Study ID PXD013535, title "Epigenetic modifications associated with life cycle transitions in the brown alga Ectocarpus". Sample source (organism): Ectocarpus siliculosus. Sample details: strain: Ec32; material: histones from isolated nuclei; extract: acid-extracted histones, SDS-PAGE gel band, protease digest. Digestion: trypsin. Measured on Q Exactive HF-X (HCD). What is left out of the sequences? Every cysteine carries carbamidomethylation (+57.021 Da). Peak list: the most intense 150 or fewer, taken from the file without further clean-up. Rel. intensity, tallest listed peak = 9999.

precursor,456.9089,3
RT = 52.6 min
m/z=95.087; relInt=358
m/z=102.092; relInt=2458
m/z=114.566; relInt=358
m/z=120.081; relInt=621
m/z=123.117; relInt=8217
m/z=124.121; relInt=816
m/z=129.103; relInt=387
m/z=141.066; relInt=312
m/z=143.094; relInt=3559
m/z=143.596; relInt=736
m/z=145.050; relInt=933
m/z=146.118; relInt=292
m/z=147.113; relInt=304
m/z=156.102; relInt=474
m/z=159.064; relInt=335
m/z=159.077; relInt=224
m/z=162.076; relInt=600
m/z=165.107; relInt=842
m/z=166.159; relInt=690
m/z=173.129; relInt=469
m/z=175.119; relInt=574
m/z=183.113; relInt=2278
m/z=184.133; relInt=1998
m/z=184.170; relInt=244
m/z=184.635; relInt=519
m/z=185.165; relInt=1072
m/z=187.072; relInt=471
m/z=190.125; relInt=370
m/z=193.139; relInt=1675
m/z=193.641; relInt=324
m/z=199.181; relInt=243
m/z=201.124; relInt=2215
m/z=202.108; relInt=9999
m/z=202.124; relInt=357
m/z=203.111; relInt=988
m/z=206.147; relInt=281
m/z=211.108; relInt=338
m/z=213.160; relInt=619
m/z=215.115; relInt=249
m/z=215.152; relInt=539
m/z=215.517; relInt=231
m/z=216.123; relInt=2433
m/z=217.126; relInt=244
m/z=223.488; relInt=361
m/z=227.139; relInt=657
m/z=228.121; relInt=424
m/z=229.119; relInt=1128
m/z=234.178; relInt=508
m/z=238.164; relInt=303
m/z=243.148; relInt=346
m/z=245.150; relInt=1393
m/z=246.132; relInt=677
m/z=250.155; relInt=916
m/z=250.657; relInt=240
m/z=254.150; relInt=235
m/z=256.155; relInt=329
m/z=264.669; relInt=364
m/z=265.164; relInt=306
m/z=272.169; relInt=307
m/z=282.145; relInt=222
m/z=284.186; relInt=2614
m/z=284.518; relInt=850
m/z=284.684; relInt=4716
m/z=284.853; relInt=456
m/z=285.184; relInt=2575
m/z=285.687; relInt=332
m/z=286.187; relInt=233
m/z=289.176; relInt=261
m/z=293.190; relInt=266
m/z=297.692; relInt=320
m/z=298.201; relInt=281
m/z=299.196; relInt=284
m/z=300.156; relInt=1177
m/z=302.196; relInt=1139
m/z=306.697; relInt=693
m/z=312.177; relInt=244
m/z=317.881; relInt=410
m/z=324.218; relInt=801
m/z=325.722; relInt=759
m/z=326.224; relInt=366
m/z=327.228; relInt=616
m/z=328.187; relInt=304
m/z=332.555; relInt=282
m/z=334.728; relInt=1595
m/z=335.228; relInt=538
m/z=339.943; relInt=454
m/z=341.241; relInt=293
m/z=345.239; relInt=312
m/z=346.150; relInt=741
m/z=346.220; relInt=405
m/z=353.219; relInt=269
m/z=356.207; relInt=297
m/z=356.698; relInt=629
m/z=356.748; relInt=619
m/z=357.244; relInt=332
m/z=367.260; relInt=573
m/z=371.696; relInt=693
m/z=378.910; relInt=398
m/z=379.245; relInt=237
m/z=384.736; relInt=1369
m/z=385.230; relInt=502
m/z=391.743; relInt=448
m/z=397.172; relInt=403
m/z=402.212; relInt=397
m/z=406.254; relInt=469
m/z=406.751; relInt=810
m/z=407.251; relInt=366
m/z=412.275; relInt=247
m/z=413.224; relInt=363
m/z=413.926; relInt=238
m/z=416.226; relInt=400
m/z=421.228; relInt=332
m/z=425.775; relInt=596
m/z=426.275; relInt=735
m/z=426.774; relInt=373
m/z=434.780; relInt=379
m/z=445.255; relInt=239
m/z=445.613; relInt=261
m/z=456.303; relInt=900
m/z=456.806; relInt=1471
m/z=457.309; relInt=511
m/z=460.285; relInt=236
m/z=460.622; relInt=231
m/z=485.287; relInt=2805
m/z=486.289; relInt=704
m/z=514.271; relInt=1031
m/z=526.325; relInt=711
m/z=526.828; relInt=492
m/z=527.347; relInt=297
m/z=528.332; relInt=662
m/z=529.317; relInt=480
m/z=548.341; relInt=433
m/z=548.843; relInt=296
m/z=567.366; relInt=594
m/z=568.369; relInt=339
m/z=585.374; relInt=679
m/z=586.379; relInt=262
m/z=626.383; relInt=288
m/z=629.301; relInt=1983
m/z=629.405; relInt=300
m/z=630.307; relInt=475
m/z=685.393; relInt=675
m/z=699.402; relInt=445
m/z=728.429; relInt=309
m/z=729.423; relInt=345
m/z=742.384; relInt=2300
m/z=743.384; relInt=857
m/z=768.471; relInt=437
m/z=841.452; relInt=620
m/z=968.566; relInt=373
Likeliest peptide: EVADLVLDTTHR (0.90)
Formula: C58H97N17O21
Theoretical neutral mass: 1367.7045 Da
Mass error: +0.3 ppm
Source protein: NADH dehydrogenase (Ubiquinone) (NDA, D7FUY2)
Taxon: Ectocarpus siliculosus
Residues whose order the peaks leave open: E1-V2, D4-L5
Ion assignments:
175.12,y1
201.12,a2
202.12,a2 isotope
211.11,b2-H2O
229.12,b2
282.15,b3-H2O
300.16,b3
312.18,y2
371.70,y6^2
397.17,b4-H2O
413.22,y3
421.23,y7^2
514.27,y4
629.30,y5
630.31,y5 isotope
742.38,y6
743.38,y6 isotope
841.45,y7